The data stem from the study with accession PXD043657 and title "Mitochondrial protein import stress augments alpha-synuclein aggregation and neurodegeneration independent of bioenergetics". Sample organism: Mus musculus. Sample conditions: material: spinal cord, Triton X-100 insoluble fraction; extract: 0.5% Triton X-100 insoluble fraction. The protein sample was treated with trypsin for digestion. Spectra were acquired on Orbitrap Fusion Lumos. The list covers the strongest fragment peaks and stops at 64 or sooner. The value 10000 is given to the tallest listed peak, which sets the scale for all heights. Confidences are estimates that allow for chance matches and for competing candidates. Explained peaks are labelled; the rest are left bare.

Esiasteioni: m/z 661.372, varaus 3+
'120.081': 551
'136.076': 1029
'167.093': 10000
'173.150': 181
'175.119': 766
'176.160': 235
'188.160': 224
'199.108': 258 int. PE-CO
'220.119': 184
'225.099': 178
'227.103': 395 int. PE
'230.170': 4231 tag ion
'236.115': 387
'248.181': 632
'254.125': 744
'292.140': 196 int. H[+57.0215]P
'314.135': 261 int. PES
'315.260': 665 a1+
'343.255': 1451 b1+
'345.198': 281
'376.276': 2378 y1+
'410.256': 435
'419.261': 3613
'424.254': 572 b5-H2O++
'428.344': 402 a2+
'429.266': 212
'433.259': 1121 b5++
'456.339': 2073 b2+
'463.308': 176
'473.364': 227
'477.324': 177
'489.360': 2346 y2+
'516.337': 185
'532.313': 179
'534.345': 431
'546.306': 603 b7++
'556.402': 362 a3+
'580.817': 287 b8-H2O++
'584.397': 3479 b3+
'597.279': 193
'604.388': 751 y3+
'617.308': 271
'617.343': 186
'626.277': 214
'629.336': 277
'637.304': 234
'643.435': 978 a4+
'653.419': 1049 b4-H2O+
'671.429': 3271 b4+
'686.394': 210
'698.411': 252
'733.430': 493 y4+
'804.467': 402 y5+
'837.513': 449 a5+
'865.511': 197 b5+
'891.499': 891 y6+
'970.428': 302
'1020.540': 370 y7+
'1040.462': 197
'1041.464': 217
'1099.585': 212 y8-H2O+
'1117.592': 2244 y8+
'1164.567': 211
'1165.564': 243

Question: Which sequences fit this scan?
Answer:
#1 [+229.1629]-LIQSH[+57.0215]PESAEDLK[+229.1629] (prob. 90%)